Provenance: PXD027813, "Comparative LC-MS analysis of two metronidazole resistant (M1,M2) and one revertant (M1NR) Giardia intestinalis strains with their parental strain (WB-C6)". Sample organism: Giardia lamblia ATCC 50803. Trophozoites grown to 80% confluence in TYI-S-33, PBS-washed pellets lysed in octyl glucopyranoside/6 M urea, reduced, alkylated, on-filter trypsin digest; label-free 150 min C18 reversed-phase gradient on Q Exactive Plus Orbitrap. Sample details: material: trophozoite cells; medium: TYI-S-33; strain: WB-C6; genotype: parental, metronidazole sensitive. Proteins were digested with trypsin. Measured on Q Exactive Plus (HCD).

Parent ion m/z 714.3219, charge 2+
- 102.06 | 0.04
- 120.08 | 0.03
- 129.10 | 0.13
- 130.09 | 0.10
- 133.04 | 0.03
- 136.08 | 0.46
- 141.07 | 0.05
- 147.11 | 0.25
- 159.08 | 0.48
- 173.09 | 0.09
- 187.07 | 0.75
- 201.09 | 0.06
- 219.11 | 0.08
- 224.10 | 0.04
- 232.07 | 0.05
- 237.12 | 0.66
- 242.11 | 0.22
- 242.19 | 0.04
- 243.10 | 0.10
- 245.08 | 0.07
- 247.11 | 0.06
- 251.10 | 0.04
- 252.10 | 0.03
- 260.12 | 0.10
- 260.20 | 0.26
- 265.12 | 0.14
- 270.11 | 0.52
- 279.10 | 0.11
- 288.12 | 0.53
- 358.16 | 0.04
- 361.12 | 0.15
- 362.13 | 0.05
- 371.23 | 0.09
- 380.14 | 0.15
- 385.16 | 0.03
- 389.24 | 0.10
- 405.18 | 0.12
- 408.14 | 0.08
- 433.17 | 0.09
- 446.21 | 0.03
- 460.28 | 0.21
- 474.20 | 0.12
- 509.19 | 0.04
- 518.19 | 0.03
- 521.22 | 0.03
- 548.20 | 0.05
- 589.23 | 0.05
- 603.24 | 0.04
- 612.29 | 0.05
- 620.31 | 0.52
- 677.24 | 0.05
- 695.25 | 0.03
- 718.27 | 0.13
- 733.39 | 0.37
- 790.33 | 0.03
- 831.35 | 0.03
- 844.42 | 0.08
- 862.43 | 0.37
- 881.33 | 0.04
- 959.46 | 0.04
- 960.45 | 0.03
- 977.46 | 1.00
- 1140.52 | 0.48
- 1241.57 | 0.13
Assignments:
147.11,y1 +K
260.20,y2 +I
389.24,y3 +E
460.28,y4 +A
620.31,y5 +C[+57.0215]
733.39,y6 +I
862.43,y7 +E
977.46,y8 +D
1140.52,y9 +Y
1241.57,y10 +T
187.07,b2 +DA
288.12,b3 +T
695.25,b6 +YDE
129.10,y1-H2O
130.09,y1-NH3
242.19,y2-H2O
371.23,y3-H2O
844.42,y7-H2O
959.46,y8-H2O
612.29,y10-H2O^2
270.11,b3-H2O
433.17,b4-H2O
548.20,b5-H2O
677.24,b6-H2O
790.33,b7-H2O
159.08,a2
260.12,a3
173.09,internal AT
201.09,internal AE
232.07,internal C[+57.0215]A
237.12,internal TY-CO
245.08,internal DE
247.11,internal TY-H2O
251.10,internal YD-CO
265.12,internal TY
279.10,internal YD
358.16,internal DEI
361.12,internal C[+57.0215]AE
380.14,internal TYD
408.14,internal YDE
474.20,internal EIC[+57.0215]A
509.19,internal TYDE
518.19,internal DEIC[+57.0215]
521.22,internal YDEI
102.06,imm(E)
133.04,imm(C(cam))
136.08,imm(Y)
Candidates: {"DATYDEIC[+57.0215]AEIK": "99%"}
Modifications: carbamidomethylation on C8
Molecular formula: C60H94N14O24S
Error: +0.4 ppm
Cleavages seen: 10 of 11
Residues the ladder does not order: D1-A2